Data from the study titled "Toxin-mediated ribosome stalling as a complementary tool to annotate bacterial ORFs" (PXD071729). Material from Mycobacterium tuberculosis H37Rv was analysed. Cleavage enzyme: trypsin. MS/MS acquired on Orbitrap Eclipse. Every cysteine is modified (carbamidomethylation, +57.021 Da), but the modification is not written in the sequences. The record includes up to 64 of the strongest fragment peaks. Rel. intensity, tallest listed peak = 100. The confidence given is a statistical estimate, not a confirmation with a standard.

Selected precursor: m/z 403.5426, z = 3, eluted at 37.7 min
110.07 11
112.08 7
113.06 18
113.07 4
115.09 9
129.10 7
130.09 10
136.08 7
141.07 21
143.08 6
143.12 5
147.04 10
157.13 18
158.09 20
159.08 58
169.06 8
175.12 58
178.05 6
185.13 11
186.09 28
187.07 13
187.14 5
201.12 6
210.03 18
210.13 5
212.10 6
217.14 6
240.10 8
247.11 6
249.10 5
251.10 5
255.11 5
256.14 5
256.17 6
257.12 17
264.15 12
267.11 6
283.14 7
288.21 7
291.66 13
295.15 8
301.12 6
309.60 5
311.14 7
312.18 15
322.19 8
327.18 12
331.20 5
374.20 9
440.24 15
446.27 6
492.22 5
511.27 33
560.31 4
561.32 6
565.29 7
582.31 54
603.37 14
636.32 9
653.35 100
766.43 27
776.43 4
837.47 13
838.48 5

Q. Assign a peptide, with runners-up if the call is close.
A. DANAAIAAAQHR, 0.99

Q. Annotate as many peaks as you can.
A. 653.35 (y6) | 159.08 (a2) | 175.12 (y1) | 582.31 (y5) | 511.27 (y4) | 186.09 (int(AN)) | 766.43 (y7) | 158.09 (y1-NH3) | 157.13 (int(AI-CO)) | 257.12 (int(ANA)) | 312.18 (y2) | 440.24 (y3) | 291.66 (y5(2+)) | 187.07 (b2) | 837.47 (y8) | 327.18 (y6(2+)) | 185.13 (int(AI)) | 110.07 (imm H) | 636.32 (y6-NH3) | 115.09 (int(AA-CO)) | 295.15 (y2-NH3) | 169.06 (b2-H2O) | 565.29 (y5-NH3) | 143.08 (int(AA)) | 301.12 (b3) | 256.17 (int(AAI)) | 256.14 (y4(2+))

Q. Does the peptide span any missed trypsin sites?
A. No.